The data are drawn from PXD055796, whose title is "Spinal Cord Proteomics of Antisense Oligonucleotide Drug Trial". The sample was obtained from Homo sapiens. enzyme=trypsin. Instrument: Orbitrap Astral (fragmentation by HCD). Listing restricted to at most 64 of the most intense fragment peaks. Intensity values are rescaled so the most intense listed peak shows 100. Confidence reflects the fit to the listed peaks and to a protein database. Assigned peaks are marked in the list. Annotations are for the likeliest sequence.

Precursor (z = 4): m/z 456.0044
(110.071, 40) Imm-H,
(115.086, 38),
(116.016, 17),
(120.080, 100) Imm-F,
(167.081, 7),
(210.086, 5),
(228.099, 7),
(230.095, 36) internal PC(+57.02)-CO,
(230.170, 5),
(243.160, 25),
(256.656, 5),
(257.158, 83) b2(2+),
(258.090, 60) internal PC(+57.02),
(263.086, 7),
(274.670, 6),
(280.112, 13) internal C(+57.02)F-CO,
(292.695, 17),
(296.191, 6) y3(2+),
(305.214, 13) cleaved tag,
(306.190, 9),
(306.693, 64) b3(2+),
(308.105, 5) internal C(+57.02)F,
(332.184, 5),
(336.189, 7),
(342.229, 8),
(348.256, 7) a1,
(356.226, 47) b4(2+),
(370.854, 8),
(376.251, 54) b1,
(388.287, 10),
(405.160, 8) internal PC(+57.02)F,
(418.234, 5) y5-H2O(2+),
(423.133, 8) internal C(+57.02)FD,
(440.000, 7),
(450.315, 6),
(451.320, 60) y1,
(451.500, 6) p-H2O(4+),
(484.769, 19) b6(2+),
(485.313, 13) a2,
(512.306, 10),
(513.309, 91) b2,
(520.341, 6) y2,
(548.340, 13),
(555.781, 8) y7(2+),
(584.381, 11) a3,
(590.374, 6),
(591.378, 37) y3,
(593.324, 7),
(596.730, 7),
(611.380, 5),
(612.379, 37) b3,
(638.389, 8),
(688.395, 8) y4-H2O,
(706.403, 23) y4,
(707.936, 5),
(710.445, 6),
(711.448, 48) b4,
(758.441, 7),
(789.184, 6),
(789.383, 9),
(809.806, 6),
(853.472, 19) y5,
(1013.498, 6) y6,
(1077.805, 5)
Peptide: (+304.21)-AHVVPC(+57.02)FDAS(-18.01)K(+304.21)
Estimated confidence: 90%
Chemical formula: C70[13C]14H131N17[15N]4O21S
Precursor error: -0.8 ppm
Matched intensity: 76%
Bond coverage: 10 of 10
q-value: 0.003
Protein: Filamin-A (FLNA, P21333)
Position in protein: 1152-1162
Protein's organism: Homo sapiens
Order not fixed by the main ion series: none